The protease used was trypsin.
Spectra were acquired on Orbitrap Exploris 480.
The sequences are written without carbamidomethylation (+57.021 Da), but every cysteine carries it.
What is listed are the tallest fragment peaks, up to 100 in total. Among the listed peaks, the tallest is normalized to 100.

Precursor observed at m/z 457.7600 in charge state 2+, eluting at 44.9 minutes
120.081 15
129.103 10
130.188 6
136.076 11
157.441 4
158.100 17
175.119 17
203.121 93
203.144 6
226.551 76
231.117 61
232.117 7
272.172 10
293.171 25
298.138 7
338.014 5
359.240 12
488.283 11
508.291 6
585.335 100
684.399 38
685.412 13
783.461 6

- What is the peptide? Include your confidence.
  MVVPEALR - high, 99%

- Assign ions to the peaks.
  175.119 y1, 203.121 a2, 231.117 b2, 293.171 y5^2+, 298.138 int(PEA), 359.240 y3, 488.283 y4, 585.335 y5, 684.399 y6

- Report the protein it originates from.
  60S ribosomal protein L13a (DAEQUDRAFT_743408, A0A165T0L6, Daedalea quercina), residues 121 to 128 (other genes whose proteins hold it: 1).

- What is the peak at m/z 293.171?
  The annotation at m/z 293.171 is y5^2+, which stands for the last 5 residues (PEALR), charge 2+.